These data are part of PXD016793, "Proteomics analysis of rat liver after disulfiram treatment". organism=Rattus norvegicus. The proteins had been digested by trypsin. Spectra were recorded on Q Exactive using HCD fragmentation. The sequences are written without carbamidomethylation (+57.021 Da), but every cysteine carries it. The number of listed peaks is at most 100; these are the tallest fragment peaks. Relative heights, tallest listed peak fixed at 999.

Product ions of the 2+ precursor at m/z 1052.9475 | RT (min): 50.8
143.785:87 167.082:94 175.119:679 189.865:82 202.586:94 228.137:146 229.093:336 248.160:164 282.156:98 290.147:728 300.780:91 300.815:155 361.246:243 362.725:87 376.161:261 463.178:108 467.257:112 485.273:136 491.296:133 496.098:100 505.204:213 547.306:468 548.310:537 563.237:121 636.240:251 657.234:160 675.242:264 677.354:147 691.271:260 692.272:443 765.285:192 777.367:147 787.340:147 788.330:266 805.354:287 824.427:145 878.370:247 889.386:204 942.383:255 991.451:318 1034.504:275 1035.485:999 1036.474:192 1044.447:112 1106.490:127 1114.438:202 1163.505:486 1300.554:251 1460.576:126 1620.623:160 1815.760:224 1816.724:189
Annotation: 175.119 = y1 | 290.147 = y2 | 636.240 = y5 | 765.285 = y6 | 878.370 = y7 | 991.451 = y8 | 1106.490 = y9 | 1163.505 = y10 | 1300.554 = y11 | 1460.576 = y12 | 1620.623 = y13 | 228.137 = b2 | 485.273 = b4 | 942.383 = b7 | 1114.438 = b9 | 1815.760 = b15 | 467.257 = b4-H2O | 1044.447 = precursor-NH3^2+
Peptide: INKECCHGDLLECADDR
Assignment confidence: 0.99
Modifications: only the fixed ones
Bonds covered: 12 of 16
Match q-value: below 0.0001
Protein match: Albumin (Alb, P02770)
Taxon: Rattus norvegicus
Observed mass: 2103.880 Da
Order not fixed by the main ion series: I1-N2, K3-E4, C13-D15